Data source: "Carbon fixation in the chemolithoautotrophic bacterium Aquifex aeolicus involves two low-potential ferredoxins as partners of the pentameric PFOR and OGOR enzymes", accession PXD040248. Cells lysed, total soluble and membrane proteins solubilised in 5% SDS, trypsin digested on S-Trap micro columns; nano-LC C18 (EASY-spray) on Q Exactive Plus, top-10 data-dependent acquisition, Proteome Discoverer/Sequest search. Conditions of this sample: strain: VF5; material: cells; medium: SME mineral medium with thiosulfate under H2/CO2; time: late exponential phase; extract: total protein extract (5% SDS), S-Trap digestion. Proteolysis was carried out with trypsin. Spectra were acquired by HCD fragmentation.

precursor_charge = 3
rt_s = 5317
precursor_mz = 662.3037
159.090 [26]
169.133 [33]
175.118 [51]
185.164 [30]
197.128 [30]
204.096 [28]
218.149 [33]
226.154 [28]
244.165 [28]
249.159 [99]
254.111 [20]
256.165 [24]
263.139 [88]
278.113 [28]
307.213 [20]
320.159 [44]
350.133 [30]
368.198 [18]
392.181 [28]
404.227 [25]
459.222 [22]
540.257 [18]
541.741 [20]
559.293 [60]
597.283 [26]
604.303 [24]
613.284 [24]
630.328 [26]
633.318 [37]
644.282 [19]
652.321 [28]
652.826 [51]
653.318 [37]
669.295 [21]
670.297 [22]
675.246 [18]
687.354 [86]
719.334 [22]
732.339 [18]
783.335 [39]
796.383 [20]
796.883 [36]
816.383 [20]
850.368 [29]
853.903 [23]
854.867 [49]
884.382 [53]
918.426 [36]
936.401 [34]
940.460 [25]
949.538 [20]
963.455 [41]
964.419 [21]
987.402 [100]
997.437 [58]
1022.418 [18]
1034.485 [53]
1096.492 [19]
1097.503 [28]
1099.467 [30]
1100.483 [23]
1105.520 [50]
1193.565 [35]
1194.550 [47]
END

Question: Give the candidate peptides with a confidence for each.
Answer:
1) LYDMYGHAAFEGAGAQQR (confidence 0.99)

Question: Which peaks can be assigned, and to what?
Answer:
y1	175.118
a2	249.159
b3	392.181
y5	559.293
y12-NH3²⁺	613.284
y6	630.328
b12-H2O²⁺	669.295
y7	687.354
y8	816.383
y16²⁺	854.867
y17²⁺	936.401
y9	963.455
b9	1022.418
y10	1034.485
y11	1105.520

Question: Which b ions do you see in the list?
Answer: b3 and b9.

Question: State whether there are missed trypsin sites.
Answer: Count: 0.

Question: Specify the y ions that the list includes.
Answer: y1, y5, y6, y7, y8, y9, y10, y11, y16 and y17.

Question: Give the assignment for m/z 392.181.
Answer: At m/z 392.181: b3, corresponding to the first 3 residues (LYD), charge 1+.